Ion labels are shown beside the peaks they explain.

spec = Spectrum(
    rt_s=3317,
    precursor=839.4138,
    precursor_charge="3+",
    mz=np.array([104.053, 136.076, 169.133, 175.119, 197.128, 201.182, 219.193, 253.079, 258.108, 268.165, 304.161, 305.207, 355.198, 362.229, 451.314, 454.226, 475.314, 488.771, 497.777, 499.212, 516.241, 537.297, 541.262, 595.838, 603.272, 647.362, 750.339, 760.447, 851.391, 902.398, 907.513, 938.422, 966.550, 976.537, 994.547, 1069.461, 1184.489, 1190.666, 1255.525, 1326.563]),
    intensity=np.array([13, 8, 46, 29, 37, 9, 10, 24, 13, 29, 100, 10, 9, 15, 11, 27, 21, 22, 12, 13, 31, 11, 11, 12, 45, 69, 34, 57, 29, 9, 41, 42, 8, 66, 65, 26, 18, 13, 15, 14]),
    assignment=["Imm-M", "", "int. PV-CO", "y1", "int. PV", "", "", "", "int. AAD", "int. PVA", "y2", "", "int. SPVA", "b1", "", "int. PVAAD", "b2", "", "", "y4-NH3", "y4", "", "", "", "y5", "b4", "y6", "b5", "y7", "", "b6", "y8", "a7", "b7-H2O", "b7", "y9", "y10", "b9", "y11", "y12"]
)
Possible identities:
#1 (itraq8)-GIGDLFSPVAADMSTFSPDER: almost certain
Modified residues: an iTRAQ 8-plex tag on the N-terminus
Molecular formula: C103[13C]7H170N27[15N]O37S
Share of listed intensity explained: 86%
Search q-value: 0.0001
Protein match: Putative serine proteinase inhibitor (C7M84_022165, A0A3R7QNE7)
Organism: Penaeus vannamei
Termini: one end was not made by the enzyme
Order taken from the database: G3-D4, P8-V9, P18-D19

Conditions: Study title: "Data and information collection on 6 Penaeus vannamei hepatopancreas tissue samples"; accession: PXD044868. Taxonomy: Penaeus vannamei. Conditions of this sample: material: hepatopancreas; treatment: white spot syndrome virus infection; time: 12 h post infection. Proteolytic enzyme: trypsin. Tandem mass spectra were obtained on Q Exactive HF.